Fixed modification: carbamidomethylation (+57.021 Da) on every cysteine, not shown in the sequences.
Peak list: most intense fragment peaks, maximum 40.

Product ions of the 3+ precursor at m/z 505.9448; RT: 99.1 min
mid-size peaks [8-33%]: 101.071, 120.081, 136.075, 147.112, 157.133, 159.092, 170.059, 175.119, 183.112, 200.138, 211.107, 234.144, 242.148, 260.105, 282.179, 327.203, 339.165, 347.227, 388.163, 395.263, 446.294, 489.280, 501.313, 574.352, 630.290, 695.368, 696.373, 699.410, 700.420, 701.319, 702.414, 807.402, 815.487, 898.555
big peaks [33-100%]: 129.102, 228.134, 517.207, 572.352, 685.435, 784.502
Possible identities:
  MQQEIALQQVLSK | 99%
Molecular formula: C65H114N18O21S
Mass error: -0.1 ppm
Protein match: Mitochondrial calcium uniporter regulator 1 (Mcur1, Q9CXD6)
Position in protein: 192-204
Organism: Mus musculus
Assignments:
101.071 → immonium Q
129.102 → y1-H2O
147.112 → y1
234.144 → y2
260.105 → b2
347.227 → y3
388.163 → b3
446.294 → y4
517.207 → b4
574.352 → y5
630.290 → b5
701.319 → b6
702.414 → y6
815.487 → y7
Further peaks fit a co-eluting peptide: LNVLANVIR (2+, m/z 506.32): y1 175.119, b2 228.134, b3 327.203, y4 501.313, y5 572.352, y6 685.435, y7 784.502

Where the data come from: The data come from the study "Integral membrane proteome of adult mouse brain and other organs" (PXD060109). The sample was prepared from Mus musculus. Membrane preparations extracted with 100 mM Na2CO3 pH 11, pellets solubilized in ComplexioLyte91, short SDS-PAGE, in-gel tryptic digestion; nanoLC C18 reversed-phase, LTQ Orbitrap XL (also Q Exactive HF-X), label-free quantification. Enzymatic digestion was performed using trypsin.